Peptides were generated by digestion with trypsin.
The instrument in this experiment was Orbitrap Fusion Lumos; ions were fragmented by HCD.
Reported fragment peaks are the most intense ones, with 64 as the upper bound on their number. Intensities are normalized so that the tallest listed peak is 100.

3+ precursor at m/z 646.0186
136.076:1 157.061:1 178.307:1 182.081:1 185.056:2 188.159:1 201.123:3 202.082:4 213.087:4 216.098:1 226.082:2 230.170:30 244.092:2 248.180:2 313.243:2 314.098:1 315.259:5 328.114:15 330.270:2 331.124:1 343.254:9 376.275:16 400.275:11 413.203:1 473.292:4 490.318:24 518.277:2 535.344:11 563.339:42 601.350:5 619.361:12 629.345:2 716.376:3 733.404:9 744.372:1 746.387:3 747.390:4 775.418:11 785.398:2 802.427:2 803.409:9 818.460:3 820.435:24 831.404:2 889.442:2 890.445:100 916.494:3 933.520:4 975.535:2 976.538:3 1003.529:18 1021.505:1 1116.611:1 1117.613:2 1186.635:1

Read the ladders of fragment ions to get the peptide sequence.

The 3+ precursor ion, m/z 646.0186, has neutral mass 1935.034 Da.

y ladder, starting at 19.018 for water plus a proton, read from the C-terminus:
y1 376.275: +357.257 = K(+229.16)
y2 490.318: +114.043 = N
y3 619.361: +129.043 = E
y4 733.404: +114.043 = N
y5 820.435: +87.031 = S
y6 933.520: +113.085 = L/I
Last y -> MH+ (whole peptide): 1002.52 = unidentified residues

b-ion ladder, read starting at the N-terminus, from a single proton (1.007):
b1 343.254: +342.247 = L/I with the terminal +229.16
b2 400.275: +57.021 = G
b3 563.339: +163.064 = Y
b5 775.418: +212.079 = possibly D + P (order not shown)
b6 890.445: +115.027 = D
b7 1003.529: +113.084 = L/I
b8 1116.611: +113.082 = L/I

That gives (+229.16)-LGY(212.079 Da)DLLSNENK(+229.16); these steps do not settle the rest. L is written for L/I.

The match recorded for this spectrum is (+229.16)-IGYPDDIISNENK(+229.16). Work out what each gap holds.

PD weighs 212.080, for the gap of 212.079.
Total: 1935.036 Da calculated, 1935.034 Da from the precursor.

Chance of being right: 0.99
Peaks accounted for:
136.076 immonium Y
201.123 int. IS
202.082 int. SN
213.087 int. PD
216.098 int. NE-CO
226.082 int. NE-H2O
230.170 tag ion
244.092 int. NE
315.259 a1
328.114 int. PDD
331.124 int. SNE
343.254 b1
376.275 y1
400.275 b2
473.292 y2-NH3
490.318 y2
535.344 a3
563.339 b3
601.350 y3-H2O
619.361 y3
716.376 y4-NH3
733.404 y4
775.418 b5
802.427 y5-H2O
803.409 y5-NH3
820.435 y5
890.445 b6
916.494 y6-NH3
933.520 y6
975.535 a7
976.538 a7 isotope
1003.529 b7
1116.611 b8